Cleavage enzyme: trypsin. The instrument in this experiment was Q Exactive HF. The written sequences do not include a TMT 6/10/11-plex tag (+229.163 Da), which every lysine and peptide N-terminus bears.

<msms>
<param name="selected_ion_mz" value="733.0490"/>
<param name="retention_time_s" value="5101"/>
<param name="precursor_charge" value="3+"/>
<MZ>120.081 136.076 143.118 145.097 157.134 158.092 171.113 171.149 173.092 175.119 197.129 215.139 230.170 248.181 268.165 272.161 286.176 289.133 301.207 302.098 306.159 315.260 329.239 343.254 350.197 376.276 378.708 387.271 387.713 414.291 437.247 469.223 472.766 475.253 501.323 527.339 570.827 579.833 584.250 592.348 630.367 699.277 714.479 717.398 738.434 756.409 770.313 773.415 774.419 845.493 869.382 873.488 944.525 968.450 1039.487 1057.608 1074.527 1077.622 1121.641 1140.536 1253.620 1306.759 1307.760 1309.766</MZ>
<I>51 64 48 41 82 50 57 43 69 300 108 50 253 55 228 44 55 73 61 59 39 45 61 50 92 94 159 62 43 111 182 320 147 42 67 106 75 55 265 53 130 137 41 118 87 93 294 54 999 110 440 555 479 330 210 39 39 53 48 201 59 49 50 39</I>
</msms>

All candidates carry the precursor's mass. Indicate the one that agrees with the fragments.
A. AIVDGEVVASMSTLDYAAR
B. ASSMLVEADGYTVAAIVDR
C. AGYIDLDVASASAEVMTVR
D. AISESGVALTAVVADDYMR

D
b and y ions matched: 3 for A, 3 for B, 2 for C and 20 for D.

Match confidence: 0.99
Fragment ions: Y immonium at 136.076, VA-CO internal at 143.118, TA-CO internal at 145.097, y1-NH3 at 158.092, VA internal at 171.113, TA internal at 173.092, y1 at 175.119, LT-H2O internal at 197.129, LT internal at 215.139, intact tag at 230.170, ALT-H2O internal at 268.165, TAV internal at 272.161, ALT internal at 286.176, y2-NH3 at 289.133, b1 at 301.207, ADD internal at 302.098, y2 at 306.159, b2 at 414.291, y3 at 469.223, b3 at 501.323, y4 at 584.250, b4 at 630.367, y5 at 699.277, b5 at 717.398, b6-H2O at 756.409, y6 at 770.313, b6 at 774.419, a7 at 845.493, y7 at 869.382, b7 at 873.488, b8 at 944.525, y8 at 968.450, y9 at 1039.487, b9 at 1057.608, y10 at 1140.536, y11 at 1253.620